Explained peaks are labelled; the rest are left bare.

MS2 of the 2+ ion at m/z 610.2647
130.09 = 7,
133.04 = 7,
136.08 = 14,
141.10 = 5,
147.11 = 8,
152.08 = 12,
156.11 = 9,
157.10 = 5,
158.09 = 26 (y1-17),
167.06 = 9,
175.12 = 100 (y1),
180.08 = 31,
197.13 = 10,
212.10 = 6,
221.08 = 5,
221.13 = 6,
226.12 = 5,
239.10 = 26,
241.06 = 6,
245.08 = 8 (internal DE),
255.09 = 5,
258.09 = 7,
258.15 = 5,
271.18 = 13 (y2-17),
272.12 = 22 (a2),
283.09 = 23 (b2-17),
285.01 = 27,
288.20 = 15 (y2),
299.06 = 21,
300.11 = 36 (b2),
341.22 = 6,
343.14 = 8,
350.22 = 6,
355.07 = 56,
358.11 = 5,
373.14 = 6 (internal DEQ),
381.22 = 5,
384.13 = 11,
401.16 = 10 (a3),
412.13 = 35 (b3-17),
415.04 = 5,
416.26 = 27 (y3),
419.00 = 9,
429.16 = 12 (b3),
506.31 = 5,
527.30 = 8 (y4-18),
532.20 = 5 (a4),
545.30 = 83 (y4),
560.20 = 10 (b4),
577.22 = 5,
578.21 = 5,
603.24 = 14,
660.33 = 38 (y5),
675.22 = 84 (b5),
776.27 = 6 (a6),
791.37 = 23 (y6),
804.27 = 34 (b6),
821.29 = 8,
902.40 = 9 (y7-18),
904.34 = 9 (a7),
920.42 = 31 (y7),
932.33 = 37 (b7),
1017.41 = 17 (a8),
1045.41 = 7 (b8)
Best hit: C[+39.9949]REMDEQIR, moderate, 75%
Neutral mass: 1218.515 Da

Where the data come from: Organism(s): Equus caballus. The sample: material: synovial fluid; health: healthy; collection: post mortem, abattoir; extract: ProteoMiner low-abundance protein enrichment, on-bead tryptic digest. The digesting enzyme was trypsin. The measurements were made on Q Exactive.